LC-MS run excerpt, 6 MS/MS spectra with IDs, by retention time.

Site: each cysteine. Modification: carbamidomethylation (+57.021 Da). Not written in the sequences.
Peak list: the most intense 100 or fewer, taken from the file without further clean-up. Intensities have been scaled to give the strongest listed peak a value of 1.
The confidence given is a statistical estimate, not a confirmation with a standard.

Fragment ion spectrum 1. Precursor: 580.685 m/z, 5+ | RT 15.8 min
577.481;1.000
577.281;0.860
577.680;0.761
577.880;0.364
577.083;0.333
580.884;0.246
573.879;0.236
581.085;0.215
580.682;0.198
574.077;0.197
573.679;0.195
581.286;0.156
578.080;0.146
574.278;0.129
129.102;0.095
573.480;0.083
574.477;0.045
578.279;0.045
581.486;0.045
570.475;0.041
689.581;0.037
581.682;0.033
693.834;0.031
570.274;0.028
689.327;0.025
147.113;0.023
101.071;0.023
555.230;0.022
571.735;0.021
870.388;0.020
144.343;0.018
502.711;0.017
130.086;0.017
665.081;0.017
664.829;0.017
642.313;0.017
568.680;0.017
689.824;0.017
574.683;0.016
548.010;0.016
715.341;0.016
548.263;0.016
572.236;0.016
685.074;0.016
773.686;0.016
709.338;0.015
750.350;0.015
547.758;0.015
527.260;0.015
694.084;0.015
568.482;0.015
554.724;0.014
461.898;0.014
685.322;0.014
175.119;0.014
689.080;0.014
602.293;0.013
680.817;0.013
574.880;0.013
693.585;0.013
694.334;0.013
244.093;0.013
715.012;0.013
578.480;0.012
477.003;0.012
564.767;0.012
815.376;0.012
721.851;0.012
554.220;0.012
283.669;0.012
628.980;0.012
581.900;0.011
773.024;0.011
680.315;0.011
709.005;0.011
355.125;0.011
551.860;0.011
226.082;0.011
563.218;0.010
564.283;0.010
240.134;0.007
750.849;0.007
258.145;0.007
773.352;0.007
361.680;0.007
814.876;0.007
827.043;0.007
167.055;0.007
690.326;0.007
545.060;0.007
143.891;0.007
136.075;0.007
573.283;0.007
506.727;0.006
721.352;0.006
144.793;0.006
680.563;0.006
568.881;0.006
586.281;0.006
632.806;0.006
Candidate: QDKEKQEEKKESETSREDEYKQK [highly likely, 90%]
Bond coverage: 11 of 22 | Precursor neutral mass: 2898.389 Da
Ion assignments:
  147.113 y1
  283.669 y4^2+
  642.313 y10^2+
  750.350 y12^2+
  814.876 y13^2+
  586.281 y14^3+
  628.980 y15^3+
  715.012 y17^3+
  244.093 b2
  573.283 b14^3+
  602.293 b15^3+
  129.102 y1-H2O
  130.086 y1-NH3
  258.145 y2-NH3
  226.082 b2-H2O
  101.071 a1
  577.083 precursor-H2O^5+
  577.281 precursor-NH3^5+
  580.682 precursor^5+
  136.075 immonium Y
  577.481 precursor-NH3^5+ M+1
  577.680 precursor-NH3^5+ M+2
  577.880 precursor-NH3^5+ M+3
  580.884 precursor^5+ M+1
  581.085 precursor^5+ M+2
  581.286 precursor^5+ M+3
  715.341 y17^3+ M+1
  750.849 y12^2+ M+1
  815.376 y13^2+ M+1

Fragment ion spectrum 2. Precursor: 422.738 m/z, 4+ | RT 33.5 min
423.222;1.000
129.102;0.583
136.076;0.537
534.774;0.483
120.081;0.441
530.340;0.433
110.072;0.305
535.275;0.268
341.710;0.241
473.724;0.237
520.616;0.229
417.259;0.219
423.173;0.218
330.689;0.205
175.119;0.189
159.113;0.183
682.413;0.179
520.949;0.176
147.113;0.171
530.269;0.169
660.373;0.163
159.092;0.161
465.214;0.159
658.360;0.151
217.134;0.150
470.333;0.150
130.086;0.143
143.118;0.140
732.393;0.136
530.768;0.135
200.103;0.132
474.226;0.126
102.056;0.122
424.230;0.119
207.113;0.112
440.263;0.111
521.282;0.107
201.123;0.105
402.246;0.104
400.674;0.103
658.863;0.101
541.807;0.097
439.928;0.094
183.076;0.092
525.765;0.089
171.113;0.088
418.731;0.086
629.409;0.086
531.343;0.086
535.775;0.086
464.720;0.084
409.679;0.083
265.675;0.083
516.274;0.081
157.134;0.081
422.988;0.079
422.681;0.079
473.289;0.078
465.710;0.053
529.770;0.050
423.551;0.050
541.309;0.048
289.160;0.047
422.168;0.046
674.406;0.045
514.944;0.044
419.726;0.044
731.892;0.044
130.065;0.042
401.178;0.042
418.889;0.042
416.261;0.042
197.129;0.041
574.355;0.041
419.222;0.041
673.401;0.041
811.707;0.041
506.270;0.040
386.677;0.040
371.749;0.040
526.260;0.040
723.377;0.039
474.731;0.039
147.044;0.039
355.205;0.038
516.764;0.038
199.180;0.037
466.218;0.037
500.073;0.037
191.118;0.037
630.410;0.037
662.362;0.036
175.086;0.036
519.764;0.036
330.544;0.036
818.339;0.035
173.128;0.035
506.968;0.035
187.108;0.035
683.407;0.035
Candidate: KPFSFHSDLVLNRK [almost certain, 99%]
Bond coverage: 9 of 13 | Precursor neutral mass: 1686.923 Da
Ion assignments:
  147.113 y1
  417.259 y3
  530.340 y4
  265.675 y4^2+
  629.409 y5
  371.749 y6^2+
  541.309 y9^2+
  658.360 y11^2+
  731.892 y12^2+
  520.616 y13^3+
  473.724 b8^2+
  530.269 b9^2+
  129.102 y1-H2O
  130.086 y1-NH3
  723.377 y12-NH3^2+
  464.720 b8-H2O^2+
  465.214 b8-NH3^2+
  110.072 immonium H
  120.081 immonium F
  474.226 b8^2+ M+1
  474.731 b8^2+ M+2
  520.949 y13^3+ M+1
  521.282 y13^3+ M+2
  530.768 b9^2+ M+1
  531.343 y4 M+1
  630.410 y5 M+1
  658.863 y11^2+ M+1

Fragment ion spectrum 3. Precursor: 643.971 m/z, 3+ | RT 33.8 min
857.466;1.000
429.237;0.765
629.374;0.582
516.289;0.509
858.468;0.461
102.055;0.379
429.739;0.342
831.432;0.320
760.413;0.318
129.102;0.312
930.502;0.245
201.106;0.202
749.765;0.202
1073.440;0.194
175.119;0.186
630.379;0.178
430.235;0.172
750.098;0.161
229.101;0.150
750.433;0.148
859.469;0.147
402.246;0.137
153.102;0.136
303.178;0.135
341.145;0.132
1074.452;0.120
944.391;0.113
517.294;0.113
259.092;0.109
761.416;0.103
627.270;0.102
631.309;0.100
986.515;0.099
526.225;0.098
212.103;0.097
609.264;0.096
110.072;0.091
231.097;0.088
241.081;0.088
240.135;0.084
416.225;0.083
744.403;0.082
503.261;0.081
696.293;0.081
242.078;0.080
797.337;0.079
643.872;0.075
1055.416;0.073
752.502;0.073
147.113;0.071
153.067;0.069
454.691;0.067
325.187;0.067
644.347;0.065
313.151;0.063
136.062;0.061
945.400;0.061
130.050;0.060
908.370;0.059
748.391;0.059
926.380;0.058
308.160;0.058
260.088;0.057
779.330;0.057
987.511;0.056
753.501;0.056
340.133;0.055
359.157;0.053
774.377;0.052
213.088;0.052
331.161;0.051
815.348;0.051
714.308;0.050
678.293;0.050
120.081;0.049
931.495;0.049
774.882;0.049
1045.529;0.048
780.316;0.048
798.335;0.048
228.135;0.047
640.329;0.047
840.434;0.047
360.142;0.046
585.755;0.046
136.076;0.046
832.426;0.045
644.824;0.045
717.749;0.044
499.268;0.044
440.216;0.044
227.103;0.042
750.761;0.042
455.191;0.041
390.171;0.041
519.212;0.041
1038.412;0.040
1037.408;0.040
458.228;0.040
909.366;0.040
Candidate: (pyro)-QKNGDTSTEEPMLNVQR [almost certain, 99%]
Bond coverage: 13 of 16 | Precursor neutral mass: 1928.891 Da
Ion assignments:
  175.119 y1
  303.178 y2
  402.246 y3
  516.289 y4
  629.374 y5
  760.413 y6
  857.466 y7
  429.237 y7^2+
  986.515 y8
  240.135 b2
  526.225 b5
  627.270 b6
  714.308 b7
  815.348 b8
  944.391 b9
  1073.440 b10
  585.755 b11^2+
  840.434 y7-NH3
  609.264 b6-H2O
  696.293 b7-H2O
  797.337 b8-H2O
  926.380 b9-H2O
  201.106 internal PM-CO
  213.088 internal TE-H2O
  227.103 internal EP
  228.135 internal LN
  229.101 internal PM
  231.097 internal TE
  241.081 internal EE-H2O
  259.092 internal EE
  360.142 internal TEE
  102.055 immonium E
  429.739 y7^2+ M+1
  517.294 y4 M+1
  630.379 y5 M+1
  761.416 y6 M+1
  798.335 b8-H2O M+1
  858.468 y7 M+1
  859.469 y7 M+2
  945.400 b9 M+1
  987.511 y8 M+1
  1074.452 b10 M+1

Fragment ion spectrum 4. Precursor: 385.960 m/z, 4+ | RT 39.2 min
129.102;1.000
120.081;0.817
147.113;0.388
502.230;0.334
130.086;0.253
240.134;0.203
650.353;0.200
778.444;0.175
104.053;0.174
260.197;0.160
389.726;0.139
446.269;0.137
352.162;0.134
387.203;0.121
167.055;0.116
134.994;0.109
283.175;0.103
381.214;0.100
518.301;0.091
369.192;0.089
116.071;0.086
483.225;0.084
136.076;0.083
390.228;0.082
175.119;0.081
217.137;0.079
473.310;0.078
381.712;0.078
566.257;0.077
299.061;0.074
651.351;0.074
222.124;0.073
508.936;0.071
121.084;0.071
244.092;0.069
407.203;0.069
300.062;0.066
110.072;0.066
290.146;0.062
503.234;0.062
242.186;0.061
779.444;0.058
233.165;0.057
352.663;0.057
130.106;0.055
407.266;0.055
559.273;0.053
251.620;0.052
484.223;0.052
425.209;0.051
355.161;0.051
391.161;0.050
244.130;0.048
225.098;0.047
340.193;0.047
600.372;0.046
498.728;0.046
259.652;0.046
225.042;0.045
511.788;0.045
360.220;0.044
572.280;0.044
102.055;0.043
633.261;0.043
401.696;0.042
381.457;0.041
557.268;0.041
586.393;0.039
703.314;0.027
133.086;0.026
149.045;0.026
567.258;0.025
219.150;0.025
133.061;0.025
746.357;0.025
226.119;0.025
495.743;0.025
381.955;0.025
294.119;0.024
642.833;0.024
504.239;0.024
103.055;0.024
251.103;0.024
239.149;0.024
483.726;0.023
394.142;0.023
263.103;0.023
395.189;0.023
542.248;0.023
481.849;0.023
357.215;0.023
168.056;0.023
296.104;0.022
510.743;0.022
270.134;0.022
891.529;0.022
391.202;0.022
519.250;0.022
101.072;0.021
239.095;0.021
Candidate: QKFDMIKDQFLK [almost certain, 99%]
Bond coverage: 8 of 11 | Precursor neutral mass: 1539.811 Da
Ion assignments:
  147.113 y1
  260.197 y2
  407.266 y3
  650.353 y5
  778.444 y6
  389.726 y6^2+
  891.529 y7
  446.269 y7^2+
  511.788 y8^2+
  642.833 y10^2+
  519.250 b4
  129.102 y1-H2O
  130.086 y1-NH3
  242.186 y2-H2O
  518.301 y4-NH3
  259.652 y4-NH3^2+
  381.214 y6-NH3^2+
  239.149 b2-H2O
  240.134 b2-NH3
  120.081 b2-H2O^2+
  502.230 b4-NH3
  251.620 b4-NH3^2+
  633.261 b5-NH3
  746.357 b6-NH3
  559.273 b9-NH3^2+
  101.072 a1
  381.457 precursor-H2O^4+
  244.092 internal DQ
  244.130 internal KD
  263.103 internal FD
  357.215 internal IKD
  391.161 internal DQF
  394.142 internal FDM
  104.053 immonium M
  130.106 y1-H2O M+1
  381.712 y6-NH3^2+ M+1
  390.228 y6^2+ M+1
  503.234 b4-NH3 M+1
  504.239 b4-NH3 M+2
  651.351 y5 M+1
  779.444 y6 M+1

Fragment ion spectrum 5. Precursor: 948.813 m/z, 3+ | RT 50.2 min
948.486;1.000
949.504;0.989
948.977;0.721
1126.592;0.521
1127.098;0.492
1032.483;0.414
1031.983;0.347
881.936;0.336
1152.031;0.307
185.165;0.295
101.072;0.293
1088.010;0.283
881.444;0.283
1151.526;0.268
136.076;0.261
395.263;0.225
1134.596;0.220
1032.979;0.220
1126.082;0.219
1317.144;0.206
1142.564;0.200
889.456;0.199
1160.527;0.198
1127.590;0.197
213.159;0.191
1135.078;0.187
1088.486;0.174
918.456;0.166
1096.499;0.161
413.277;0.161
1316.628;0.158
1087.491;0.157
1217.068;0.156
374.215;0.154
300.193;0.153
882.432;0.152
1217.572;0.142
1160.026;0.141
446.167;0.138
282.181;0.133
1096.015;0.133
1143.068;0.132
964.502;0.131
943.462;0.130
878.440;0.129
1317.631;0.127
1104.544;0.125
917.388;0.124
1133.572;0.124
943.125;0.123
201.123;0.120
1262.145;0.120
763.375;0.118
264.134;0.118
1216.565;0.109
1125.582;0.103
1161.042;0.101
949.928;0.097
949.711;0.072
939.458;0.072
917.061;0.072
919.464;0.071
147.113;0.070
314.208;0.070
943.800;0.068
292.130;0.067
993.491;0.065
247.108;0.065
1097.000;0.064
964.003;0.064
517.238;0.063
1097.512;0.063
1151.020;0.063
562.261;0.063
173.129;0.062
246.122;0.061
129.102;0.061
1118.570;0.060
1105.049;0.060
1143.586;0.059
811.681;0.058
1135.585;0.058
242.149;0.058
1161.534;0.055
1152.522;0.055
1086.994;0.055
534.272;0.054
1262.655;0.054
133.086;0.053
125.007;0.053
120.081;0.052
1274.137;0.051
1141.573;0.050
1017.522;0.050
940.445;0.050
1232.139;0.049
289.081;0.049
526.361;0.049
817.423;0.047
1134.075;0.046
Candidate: VISLLQQGEDPWEVEKDGSGVSSLGSK [highly likely, 90%]
Bond coverage: 9 of 26 | Precursor neutral mass: 2843.417 Da
Ion assignments:
  147.113 y1
  993.491 y11
  881.444 y17^2+
  1031.983 y20^2+
  1096.015 y21^2+
  1160.026 y22^2+
  1216.565 y23^2+
  1316.628 y25^2+
  213.159 b2
  300.193 b3
  413.277 b4
  526.361 b5
  129.102 y1-H2O
  1104.544 y12-NH3
  1086.994 y21-H2O^2+
  1087.491 y21-NH3^2+
  1151.020 y22-H2O^2+
  1151.526 y22-NH3^2+
  282.181 b3-H2O
  395.263 b4-H2O
  185.165 a2
  943.125 precursor-NH3^3+
  314.208 internal ISL
  101.072 immonium Q
  943.462 precursor-NH3^3+ M+1
  943.800 precursor-NH3^3+ M+2
  1032.483 y20^2+ M+1
  1032.979 y20^2+ M+2
  1152.031 y22-NH3^2+ M+1
  1152.522 y22-NH3^2+ M+2
  1160.527 y22^2+ M+1
  1217.068 y23^2+ M+1
  1217.572 y23^2+ M+2

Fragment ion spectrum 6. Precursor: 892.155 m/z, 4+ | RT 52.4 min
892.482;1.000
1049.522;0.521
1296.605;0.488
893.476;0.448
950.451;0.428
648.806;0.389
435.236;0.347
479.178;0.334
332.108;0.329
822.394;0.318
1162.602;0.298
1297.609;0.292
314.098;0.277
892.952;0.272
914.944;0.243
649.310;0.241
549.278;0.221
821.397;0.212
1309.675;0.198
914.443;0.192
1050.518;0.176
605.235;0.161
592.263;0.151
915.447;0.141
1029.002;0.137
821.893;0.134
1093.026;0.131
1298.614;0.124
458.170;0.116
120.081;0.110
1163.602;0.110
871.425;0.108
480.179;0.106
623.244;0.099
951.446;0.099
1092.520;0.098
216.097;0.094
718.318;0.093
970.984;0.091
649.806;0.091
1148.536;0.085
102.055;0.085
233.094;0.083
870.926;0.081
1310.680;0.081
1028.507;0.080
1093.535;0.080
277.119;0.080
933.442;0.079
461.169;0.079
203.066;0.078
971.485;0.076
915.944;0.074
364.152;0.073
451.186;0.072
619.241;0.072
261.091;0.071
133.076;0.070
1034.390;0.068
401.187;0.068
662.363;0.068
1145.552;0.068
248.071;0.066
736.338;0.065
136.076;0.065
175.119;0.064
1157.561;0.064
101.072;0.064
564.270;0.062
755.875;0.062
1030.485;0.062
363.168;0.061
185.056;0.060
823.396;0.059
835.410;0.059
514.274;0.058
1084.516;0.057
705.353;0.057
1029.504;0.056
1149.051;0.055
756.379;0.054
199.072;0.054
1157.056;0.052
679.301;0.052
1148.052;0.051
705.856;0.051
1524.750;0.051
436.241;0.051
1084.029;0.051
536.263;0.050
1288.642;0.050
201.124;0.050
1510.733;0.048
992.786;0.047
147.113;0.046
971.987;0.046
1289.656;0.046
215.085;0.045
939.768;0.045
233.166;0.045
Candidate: DSEFISASCEQQQDISVMTIPEHSDINDLEK [almost certain, 99%]
Bond coverage: 16 of 30 | Precursor neutral mass: 3564.591 Da
Ion assignments:
  147.113 y1
  933.442 y8
  1296.605 y11
  648.806 y11^2+
  705.353 y12^2+
  1510.733 y13
  755.875 y13^2+
  821.397 y14^2+
  870.926 y15^2+
  914.443 y16^2+
  970.984 y17^2+
  1028.507 y18^2+
  1092.520 y19^2+
  203.066 b2
  332.108 b3
  479.178 b4
  592.263 b5
  679.301 b6
  1084.029 y19-NH3^2+
  1148.052 y20-NH3^2+
  185.056 b2-H2O
  314.098 b3-H2O
  461.169 b4-H2O
  364.152 internal SEF
  101.072 immonium Q
  102.055 immonium E
  120.081 immonium F
  480.179 b4 M+1
  649.310 y11^2+ M+1
  649.806 y11^2+ M+2
  705.856 y12^2+ M+1
  756.379 y13^2+ M+1
  821.893 y14^2+ M+1
  871.425 y15^2+ M+1
  914.944 y16^2+ M+1
  915.447 y16^2+ M+2
  915.944 y16^2+ M+3
  971.485 y17^2+ M+1
  971.987 y17^2+ M+2
  1029.002 y18^2+ M+1
  1029.504 y18^2+ M+2
  1093.026 y19^2+ M+1
  1093.535 y19^2+ M+2
  1297.609 y11 M+1
  1298.614 y11 M+2

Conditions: The sample was taken from Homo sapiens. Sample conditions: strain: HEK293T; medium: DMEM with 10% fetal calf serum and 2 mM glutamine; method: Q Exactive, HCD, label-free. Digestion: trypsin. For these spectra the fragmentation method was HCD.